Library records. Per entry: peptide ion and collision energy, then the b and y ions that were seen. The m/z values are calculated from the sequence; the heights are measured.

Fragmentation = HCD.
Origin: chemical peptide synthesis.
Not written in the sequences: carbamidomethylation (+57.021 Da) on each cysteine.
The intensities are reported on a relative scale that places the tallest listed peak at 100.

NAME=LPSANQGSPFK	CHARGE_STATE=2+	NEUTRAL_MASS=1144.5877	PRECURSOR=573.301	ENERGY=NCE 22
|m/z|Relative intensity|Annotation|
|:-:|:-:|:-:|
|147.113|4|y_1|
|211.144|9|b_2|
|298.176|3|b_3|
|369.213|2|b_4|
|391.234|7|y_3|
|468.233|5|y_9++|
|478.266|2|y_4|
|483.256|1|b_5|
|516.759|100|y_10++|
|535.287|4|y_5|
|611.315|2|b_6|
|663.346|2|y_6|
|755.368|3|b_8|
|777.389|4|y_7|
|848.426|3|y_8|
|935.458|16|y_9|
|999.489|2|b_10|
|1032.511|4|y_10|

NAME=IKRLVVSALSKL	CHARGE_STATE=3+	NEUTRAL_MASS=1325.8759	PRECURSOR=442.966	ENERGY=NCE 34
|m/z|Relative intensity|Annotation|
|:-:|:-:|:-:|
|132.102|95|y_1|
|242.186|24|b_2|
|260.197|84|y_2|
|305.724|30|b_5++|
|347.229|100|y_3|
|355.258|14|b_6++|
|398.287|33|b_3|
|434.292|24|b_8++|
|460.313|43|y_4|
|511.371|27|b_4|
|531.350|30|y_5|
|543.356|10|y_10++|
|598.398|10|b_11++|
|607.403|35|y_11++|
|610.440|92|b_5|
|618.382|57|y_6|
|709.508|21|b_6|
|796.540|8|b_7|
|867.577|38|b_8|
|980.661|8|b_9|
|1067.693|8|b_10|

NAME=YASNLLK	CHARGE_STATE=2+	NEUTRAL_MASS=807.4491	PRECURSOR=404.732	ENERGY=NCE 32
|m/z|Relative intensity|Annotation|
|:-:|:-:|:-:|
|147.113|27|y_1|
|235.108|21|b_2|
|260.197|39|y_2|
|322.140|1|b_3|
|373.281|14|y_3|
|436.183|2|b_4|
|487.324|8|y_4|
|549.267|3|b_5|
|574.356|85|y_5|
|645.393|100|y_6|

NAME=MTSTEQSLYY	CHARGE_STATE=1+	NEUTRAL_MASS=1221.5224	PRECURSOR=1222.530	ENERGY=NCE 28
|m/z|Relative intensity|Annotation|
|:-:|:-:|:-:|
|233.095|16|b_2|
|345.145|47|y_2|
|550.218|75|b_5|
|673.319|29|y_5|
|678.276|100|b_6|
|765.308|99|b_7|
|878.392|69|b_8|
|1041.456|80|b_9|

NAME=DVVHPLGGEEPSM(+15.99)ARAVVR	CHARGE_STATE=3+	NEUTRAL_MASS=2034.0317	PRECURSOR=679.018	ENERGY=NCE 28
|m/z|Relative intensity|Annotation|
|:-:|:-:|:-:|
|175.119|2|y_1|
|215.103|4|b_2|
|314.171|2|b_3|
|451.230|27|b_4|
|501.779|8|y_9++|
|566.301|3|y_10++|
|659.333|2|y_12++|
|661.367|2|b_6|
|687.843|7|y_13++|
|744.385|7|y_14++|
|792.912|100|y_15++|
|861.441|10|y_16++|
|904.452|3|b_9|
|910.975|2|y_17++|
|930.967|2|b_18++|
|1033.495|3|b_10|

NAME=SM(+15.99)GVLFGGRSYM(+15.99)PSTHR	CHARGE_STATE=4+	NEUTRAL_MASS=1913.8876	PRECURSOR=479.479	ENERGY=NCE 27
|m/z|Relative intensity|Annotation|
|:-:|:-:|:-:|
|175.119|6|y_1|
|235.075|21|b_2|
|292.096|6|b_3|
|299.159|9|y_5++|
|312.178|4|y_2|
|372.677|1|y_6++|
|391.165|8|b_4|
|413.226|20|y_3|
|422.200|4|y_11+++|
|461.234|1|b_9++|
|471.223|13|y_12+++|
|500.258|7|y_4|
|504.249|8|b_5|
|504.750|3|b_10++|
|508.917|25|y_13+++|
|541.940|1|y_14+++|
|560.947|6|y_15+++|
|586.282|6|b_11++|
|597.310|45|y_5|
|604.285|8|y_10++|
|632.796|100|y_11++|
|659.800|2|b_12++|
|706.330|94|y_12++|
|744.346|1|y_6|
|762.872|40|y_13++|

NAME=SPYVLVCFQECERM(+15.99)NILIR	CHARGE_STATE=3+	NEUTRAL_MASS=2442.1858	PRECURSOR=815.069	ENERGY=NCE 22
|m/z|Relative intensity|Annotation|
|:-:|:-:|:-:|
|175.119|4|y_1|
|185.092|7|b_2|
|348.155|25|b_3|
|447.224|31|b_4|
|466.279|2|y_7++|
|560.308|19|b_5|
|610.816|2|y_9++|
|659.376|12|b_6|
|675.337|5|y_10++|
|739.366|7|y_11++|
|812.900|13|y_12++|
|819.407|2|b_7|
|892.916|61|y_13++|
|942.450|82|y_14++|
|998.992|100|y_15++|
|1048.526|38|y_16++|
|1094.534|2|b_9|
|1130.058|22|y_17++|

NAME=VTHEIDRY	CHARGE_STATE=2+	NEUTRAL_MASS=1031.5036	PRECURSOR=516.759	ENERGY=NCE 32
|m/z|Relative intensity|Annotation|
|:-:|:-:|:-:|
|182.081|6|y_1|
|201.123|7|b_2|
|338.182|19|y_2|
|416.701|100|y_6++|
|426.222|4|b_7++|
|453.209|5|y_3|
|467.225|42|b_4|
|566.293|30|y_4|
|695.336|69|y_5|
|832.395|30|y_6|
|933.442|7|y_7|

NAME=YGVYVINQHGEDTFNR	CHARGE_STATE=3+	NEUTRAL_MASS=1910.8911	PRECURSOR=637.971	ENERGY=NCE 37
|m/z|Relative intensity|Annotation|
|:-:|:-:|:-:|
|175.119|16|y_1|
|221.092|83|b_2|
|289.162|5|y_2|
|320.160|53|b_3|
|436.230|6|y_3|
|483.224|3|b_4|
|488.218|33|y_8++|
|537.278|59|y_4|
|552.247|2|y_9++|
|609.268|23|y_10++|
|652.305|20|y_5|
|665.810|23|y_11++|
|715.345|14|y_12++|
|781.348|13|y_6|
|796.876|11|y_13++|
|838.369|100|y_7|
|874.921|2|y_15++|
|975.428|65|y_8|
|1103.486|14|y_9|
|1217.529|33|y_10|
|1330.613|18|y_11|
|1429.682|3|y_12|

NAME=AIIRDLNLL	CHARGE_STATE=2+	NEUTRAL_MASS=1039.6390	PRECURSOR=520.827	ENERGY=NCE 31
|m/z|Relative intensity|Annotation|
|:-:|:-:|:-:|
|132.102|17|y_1|
|185.128|10|b_2|
|245.186|12|y_2|
|298.213|1|b_3|
|398.737|5|b_7++|
|454.314|3|b_4|
|455.279|3|b_8++|
|569.341|4|b_5|
|682.425|14|b_6|
|743.441|5|y_6|
|796.468|100|b_7|
|856.525|15|y_7|
|909.552|25|b_8|

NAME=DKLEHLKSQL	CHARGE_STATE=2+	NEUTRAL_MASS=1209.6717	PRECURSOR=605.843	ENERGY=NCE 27
|m/z|Relative intensity|Annotation|
|:-:|:-:|:-:|
|132.102|55|y_1|
|244.129|64|b_2|
|260.160|18|y_2|
|347.193|36|y_3|
|357.213|36|b_3|
|432.751|9|b_7++|
|475.287|55|y_4|
|484.282|36|y_8++|
|486.256|36|b_4|
|540.296|100|b_9++|
|548.330|91|y_9++|
|623.315|36|b_5|
|725.430|73|y_6|
|736.399|64|b_6|
|854.473|55|y_7|
|864.494|45|b_7|
|967.557|55|y_8|